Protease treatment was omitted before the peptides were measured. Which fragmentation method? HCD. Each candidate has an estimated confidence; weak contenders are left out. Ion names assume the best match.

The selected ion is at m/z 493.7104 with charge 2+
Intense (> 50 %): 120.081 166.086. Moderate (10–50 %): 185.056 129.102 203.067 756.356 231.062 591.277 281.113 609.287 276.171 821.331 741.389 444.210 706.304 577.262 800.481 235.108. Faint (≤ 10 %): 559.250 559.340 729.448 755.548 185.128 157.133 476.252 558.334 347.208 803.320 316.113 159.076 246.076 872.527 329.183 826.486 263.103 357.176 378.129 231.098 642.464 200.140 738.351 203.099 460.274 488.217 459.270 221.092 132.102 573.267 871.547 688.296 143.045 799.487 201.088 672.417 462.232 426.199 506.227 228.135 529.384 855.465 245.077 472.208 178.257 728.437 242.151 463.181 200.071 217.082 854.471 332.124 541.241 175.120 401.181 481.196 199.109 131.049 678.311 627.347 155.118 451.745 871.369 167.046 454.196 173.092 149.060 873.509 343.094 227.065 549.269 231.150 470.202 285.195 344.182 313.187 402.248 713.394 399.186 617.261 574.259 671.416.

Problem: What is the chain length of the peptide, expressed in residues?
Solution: A total of 8 residues.

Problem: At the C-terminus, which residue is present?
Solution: F, phenylalanine.

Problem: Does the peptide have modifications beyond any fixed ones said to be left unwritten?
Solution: No.

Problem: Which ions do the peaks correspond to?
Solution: y1+ +F = 166.09; y2+ +D = 281.11; y4+ +AE = 481.20; y5+ +K = 609.29; y6+ +F = 756.36; b2+ +DD = 231.06; b3+ +F = 378.13; b4+ +K = 506.23; b5+ +A = 577.26; b6+ +E = 706.30; b7+ +D = 821.33; y2-H2O+ = 263.10; y4-H2O+ = 463.18; y5-H2O+ = 591.28; y6-H2O+ = 738.35; b4-H2O+ = 488.22; b5-H2O+ = 559.25; b6-H2O+ = 688.30; b7-H2O+ = 803.32; a2+ = 203.07; a5+ = 549.27; a6+ = 678.31; int AE-CO = 173.09; int KA = 200.14; int AE = 201.09; int ED-CO = 217.08; int ED-H2O = 227.07; int ED = 245.08; int FK = 276.17; int AED = 316.11; int KAE = 329.18; int FKA = 347.21; int KAED = 444.21; int DFKA = 462.23; int FKAE = 476.25; imm. F = 120.08

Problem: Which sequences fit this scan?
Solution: {"DDFKAEDF": 0.99}
Likely interfering peptide: LAAGIVGNLR (2+), giving y1+ = 175.12; b2+ = 185.13; b4+ = 313.19; y3+ = 402.25; y4+ = 459.27; y5+ = 558.33; y6+ = 671.42; y7+ = 728.44